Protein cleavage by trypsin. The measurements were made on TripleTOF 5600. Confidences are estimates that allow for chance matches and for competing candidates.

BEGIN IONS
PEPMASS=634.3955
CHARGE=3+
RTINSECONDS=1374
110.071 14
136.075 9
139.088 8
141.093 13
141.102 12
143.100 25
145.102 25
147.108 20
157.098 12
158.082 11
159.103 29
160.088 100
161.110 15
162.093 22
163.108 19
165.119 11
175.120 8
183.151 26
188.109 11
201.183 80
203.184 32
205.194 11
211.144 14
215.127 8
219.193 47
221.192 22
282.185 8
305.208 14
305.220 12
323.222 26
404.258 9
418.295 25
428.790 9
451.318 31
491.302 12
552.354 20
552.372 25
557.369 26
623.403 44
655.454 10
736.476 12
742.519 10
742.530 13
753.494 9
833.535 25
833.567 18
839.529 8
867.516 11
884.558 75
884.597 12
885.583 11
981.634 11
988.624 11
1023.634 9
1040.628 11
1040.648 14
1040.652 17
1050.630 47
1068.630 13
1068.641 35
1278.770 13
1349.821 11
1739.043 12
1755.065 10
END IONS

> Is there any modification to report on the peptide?
Yes. Present: an iTRAQ 8-plex tag on the N-terminus and an iTRAQ 8-plex tag on K12.

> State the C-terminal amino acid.
It is lysine (K).

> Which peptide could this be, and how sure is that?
{"(itraq8)-LRPVNPSPLATK(itraq8)": "secure, 99%"}

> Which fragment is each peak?
418.30 is b1, 451.32 is y1, 491.30 is b6^2, 552.37 is y2, 557.37 is b2-NH3, 623.40 is y3, 736.48 is y4, 753.49 is b4-NH3, 833.54 is y5, 884.56 is b5, 981.63 is b6, 1040.65 is a7, 1050.63 is b7-H2O, 1068.64 is b7, 1278.77 is b9, 1349.82 is b10

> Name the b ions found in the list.
b1, b5, b6, b7, b9 and b10.

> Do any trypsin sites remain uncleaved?
None present.

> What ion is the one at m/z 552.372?
Ion: y2. m/z: 552.372. Corresponds to the last 2 residues (TK), charge 1+.